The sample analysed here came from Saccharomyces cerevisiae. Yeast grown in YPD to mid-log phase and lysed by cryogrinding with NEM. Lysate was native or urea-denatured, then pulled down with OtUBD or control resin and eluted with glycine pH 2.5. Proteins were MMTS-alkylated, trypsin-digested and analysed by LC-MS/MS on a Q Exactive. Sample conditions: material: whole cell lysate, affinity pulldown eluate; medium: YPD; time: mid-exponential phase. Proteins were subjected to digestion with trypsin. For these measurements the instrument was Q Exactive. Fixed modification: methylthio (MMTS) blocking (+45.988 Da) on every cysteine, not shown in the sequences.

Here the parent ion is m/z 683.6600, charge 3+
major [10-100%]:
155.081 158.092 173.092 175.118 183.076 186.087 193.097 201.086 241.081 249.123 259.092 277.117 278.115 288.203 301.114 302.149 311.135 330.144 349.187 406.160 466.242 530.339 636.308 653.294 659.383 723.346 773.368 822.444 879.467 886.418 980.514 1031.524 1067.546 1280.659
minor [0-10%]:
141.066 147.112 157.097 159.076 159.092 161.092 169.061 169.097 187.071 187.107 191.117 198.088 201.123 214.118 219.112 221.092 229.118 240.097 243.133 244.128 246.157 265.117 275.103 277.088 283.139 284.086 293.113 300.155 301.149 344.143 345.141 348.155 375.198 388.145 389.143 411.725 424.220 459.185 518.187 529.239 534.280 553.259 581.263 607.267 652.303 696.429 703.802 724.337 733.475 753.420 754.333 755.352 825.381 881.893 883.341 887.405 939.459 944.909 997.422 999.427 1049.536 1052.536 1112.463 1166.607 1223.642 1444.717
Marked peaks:
y1 +R 175.118
y2 +I 288.203
y3 +K[GG] 530.339
y4 +E 659.383
y5 +Y 822.444
y5²⁺ 411.725
y6 +G 879.467
y7 +T 980.514
y8 +S 1067.546
y8²⁺ 534.280
y9 +V 1166.607
y10 +G 1223.642
y11 +G 1280.659
b2 +EA 201.086
b3 +F 348.155
b8 883.341
y1-NH3 158.092
y8-H2O 1049.536
b2-H2O 183.076
b3-H2O 330.144
b4-H2O 459.185
a2 173.092
internal TG-H2O 141.066
internal GV 157.097
internal TG 159.076
internal VS-H2O 169.097
internal VS 187.107
internal AF-CO 191.117
internal YG-CO 193.097
internal GGV 214.118
internal AF 219.112
internal YG 221.092
internal EE-H2O 241.081
internal GVS 244.128
internal FE-CO 249.123
internal EE 259.092
internal EY-CO 265.117
internal EY-H2O 275.103
internal FE 277.117
internal YGG 278.115
internal EY 293.113
internal GGVS 301.149
internal FEE 406.160
Putative peptide: EAFEEYGGVSTGYEK[GG]IR (prob. 0.90)
Modified residues: a diglycine remnant of ubiquitin on K15; Elemental formula: C90H133N23O32; Mass error: +4.6 ppm; Share of listed intensity explained: 62%; Species: Saccharomyces cerevisiae; Residues the ladder does not order: E1-A2, E4-Y6